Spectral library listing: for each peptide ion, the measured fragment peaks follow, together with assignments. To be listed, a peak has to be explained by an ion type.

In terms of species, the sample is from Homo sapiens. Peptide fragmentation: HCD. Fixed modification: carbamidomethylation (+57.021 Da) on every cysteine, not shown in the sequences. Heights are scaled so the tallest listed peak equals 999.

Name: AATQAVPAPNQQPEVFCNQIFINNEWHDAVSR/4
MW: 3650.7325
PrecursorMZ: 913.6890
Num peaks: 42
120.081 106 imm F
212.102 211 internal PN
227.102 153 internal PE
230.113 162 internal TQ
262.151 157 y2
283.139 90 internal APN
299.169 94 internal QAV
301.150 209 internal ATQ
326.169 115 internal PEV
340.161 295 internal PNQ
354.176 135 b4-H2O
372.186 147 b4
380.193 119 internal PAPN
400.219 90 internal TQAV
425.211 185 b5-H2O
432.257 182 y4
443.224 494 b5
468.219 425 internal PNQQ
508.250 229 internal PAPNQ
514.299 119 a6
524.282 497 b6-H2O
542.293 570 b6
547.283 148 y5
614.276 95 y10²⁺
636.307 543 internal PAPNQQ
684.338 173 y6
710.382 174 b8
744.353 258 y12²⁺
800.888 93 y13²⁺
825.720 335 y20³⁺
870.421 171 y7
981.466 291 y24³⁺
1001.956 127 y16²⁺
1037.487 332 y26³⁺
1075.496 300 y17²⁺
1125.026 104 y18²⁺
1227.546 248 y10
1229.570 197 y20-NH3²⁺
1238.083 999 y20²⁺
1293.594 106 y21-NH3²⁺
1340.631 130 y11
1487.697 201 y12
Probability correct: 99%

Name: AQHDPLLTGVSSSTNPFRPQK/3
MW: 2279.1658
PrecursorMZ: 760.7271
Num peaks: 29
183.077 79 b2-NH3
200.103 155 b2
211.144 99 internal PL
253.093 645 internal HD
324.230 119 internal PLL
337.162 179 b3
372.224 368 y3
386.729 284 y6²⁺
452.186 576 b4
458.240 124 b9-H2O²⁺
467.244 160 b9²⁺
494.267 106 y8²⁺
516.775 119 b10²⁺
551.286 136 b11-H2O²⁺
662.326 138 b6
694.359 473 y13-NH3²⁺
772.447 999 y6
775.405 155 b7
809.939 103 y15²⁺
886.487 485 y7
915.002 921 y17²⁺
933.478 424 b9
972.501 125 y18²⁺
987.537 333 y8
1032.548 155 b10
1041.044 414 y19²⁺
1074.563 170 y9
1161.597 349 y10
1248.618 706 y11
Probability correct: 99%